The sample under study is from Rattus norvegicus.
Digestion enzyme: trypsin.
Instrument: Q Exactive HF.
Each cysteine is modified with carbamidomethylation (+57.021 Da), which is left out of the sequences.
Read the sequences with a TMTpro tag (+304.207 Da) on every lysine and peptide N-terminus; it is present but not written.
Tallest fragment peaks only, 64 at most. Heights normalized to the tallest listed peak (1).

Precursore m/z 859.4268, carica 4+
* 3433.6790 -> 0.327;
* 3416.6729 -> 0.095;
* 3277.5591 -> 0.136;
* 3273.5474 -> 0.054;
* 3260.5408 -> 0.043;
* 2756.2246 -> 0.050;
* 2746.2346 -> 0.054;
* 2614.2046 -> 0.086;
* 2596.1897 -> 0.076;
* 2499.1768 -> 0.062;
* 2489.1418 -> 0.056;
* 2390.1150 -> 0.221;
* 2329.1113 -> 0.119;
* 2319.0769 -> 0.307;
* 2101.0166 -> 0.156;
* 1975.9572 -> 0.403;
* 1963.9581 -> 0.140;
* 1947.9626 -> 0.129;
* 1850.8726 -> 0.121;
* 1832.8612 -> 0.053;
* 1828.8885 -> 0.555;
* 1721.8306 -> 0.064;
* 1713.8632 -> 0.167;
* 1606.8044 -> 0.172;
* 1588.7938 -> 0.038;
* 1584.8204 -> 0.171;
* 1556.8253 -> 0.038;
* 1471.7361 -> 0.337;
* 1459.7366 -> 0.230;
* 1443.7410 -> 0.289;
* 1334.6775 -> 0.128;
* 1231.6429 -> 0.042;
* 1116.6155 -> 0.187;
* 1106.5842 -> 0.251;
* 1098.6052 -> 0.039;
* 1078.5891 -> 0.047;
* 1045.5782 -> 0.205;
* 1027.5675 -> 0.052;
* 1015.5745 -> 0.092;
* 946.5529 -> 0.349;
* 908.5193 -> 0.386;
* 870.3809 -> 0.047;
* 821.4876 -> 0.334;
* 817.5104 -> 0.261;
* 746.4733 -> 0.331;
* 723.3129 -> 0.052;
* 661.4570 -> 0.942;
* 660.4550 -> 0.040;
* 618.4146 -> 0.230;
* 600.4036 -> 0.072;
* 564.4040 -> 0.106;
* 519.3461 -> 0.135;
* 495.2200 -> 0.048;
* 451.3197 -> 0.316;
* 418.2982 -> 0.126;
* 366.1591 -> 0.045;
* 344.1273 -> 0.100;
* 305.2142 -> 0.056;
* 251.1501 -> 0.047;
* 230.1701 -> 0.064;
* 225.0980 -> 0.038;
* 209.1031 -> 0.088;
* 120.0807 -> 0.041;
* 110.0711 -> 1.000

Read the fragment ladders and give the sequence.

The precursor has m/z 859.4268 and charge 4+, which gives a neutral mass of 3433.678 Da.

Series: y; read from: C-terminus; start: water plus a proton (19.018):
y1 451.3197: +432.3019 = K(+304.21)
y2 564.4040: +113.0843 = L/I
y3 661.4570: +97.0530 = P
y4 821.4876: +160.0306 = C(+57.02)
y5 908.5193: +87.0317 = S
y6 1045.5782: +137.0589 = H
y7 1116.6155: +71.0373 = A
y8 1231.6429: +115.0274 = D
y10 1459.7366: +228.0937 = a gap consistent with D + L/I, or E + V, or M + P, or N + N
y11 1606.8044: +147.0678 = F
y12 1721.8306: +115.0262 = D
y13 1850.8726: +129.0420 = E
y14 1963.9581: +113.0855 = L/I
y15 2101.0166: +137.0585 = H
y17 2329.1113: +228.0947 = a gap consistent with D + L/I, or E + V, or M + P, or N + N
y18 2489.1418: +160.0305 = C(+57.02)
Mass difference, last y ion to MH+: 945.54 = an unassigned stretch

b series from the N-terminal end, starting value H+ (1.007):
b1 418.2982: +417.2909 = L/I with the terminal +304.21
b2 519.3461: +101.0479 = T
b3 618.4146: +99.0685 = V
b4 746.4733: +128.0587 = Q
b5 817.5104: +71.0371 = A
b6 946.5529: +129.0425 = E
b7 1106.5842: +160.0313 = C(+57.02)
b9 1334.6775: +228.0933 = a gap consistent with D + L/I, or E + V, or M + P, or N + N
b10 1471.7361: +137.0586 = H
b11 1584.8204: +113.0843 = L/I
b12 1713.8632: +129.0428 = E
b13 1828.8885: +115.0253 = D
b14 1975.9572: +147.0687 = F
b ion 2319.0769: +343.1197 = an unassigned stretch
b ion 2390.1150: +71.0381 = A
b ion 2614.2046: +224.0896 = a gap consistent with H + S

From these steps alone: LTVQAEC(228.0933 Da)HLEDF(228.0937 Da)DAHSCPLK. L = Leu or Ile.

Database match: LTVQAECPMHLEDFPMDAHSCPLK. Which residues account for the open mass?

- PM: calculated 228.093, observed 228.0933
- PM: calculated 228.093, observed 228.0937
Calculated mass 3433.679 Da; observed 3433.678 Da.

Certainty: confident, 99%
What each peak is:
451.32,y1
564.40,y2
661.46,y3
821.49,y4
908.52,y5
1045.58,y6
1116.62,y7
1231.64,y8
1459.74,y10
1606.80,y11
1721.83,y12
1850.87,y13
1963.96,y14
2101.02,y15
2329.11,y17
2489.14,y18
418.30,b1
519.35,b2
618.41,b3
746.47,b4
817.51,b5
946.55,b6
1106.58,b7
1334.68,b9
1471.74,b10
1584.82,b11
1713.86,b12
1828.89,b13
1975.96,b14
2319.08,b17
2390.12,b18
2614.20,b20
1027.57,y6-H2O
1098.61,y7-H2O
1588.79,y11-H2O
1832.86,y13-H2O
600.40,b3-H2O
2596.19,b20-H2O
2756.22,b21-H2O
1078.59,a7
1443.74,a10
1556.83,a11
1947.96,a14
209.10,internal-AH
225.10,internal-HS
251.15,internal-HL
344.13,internal-PMD
366.16,internal-PMH
495.22,internal-HLED
723.31,internal-PMHLED
110.07,imm. H
120.08,imm. F
305.21,cleaved tag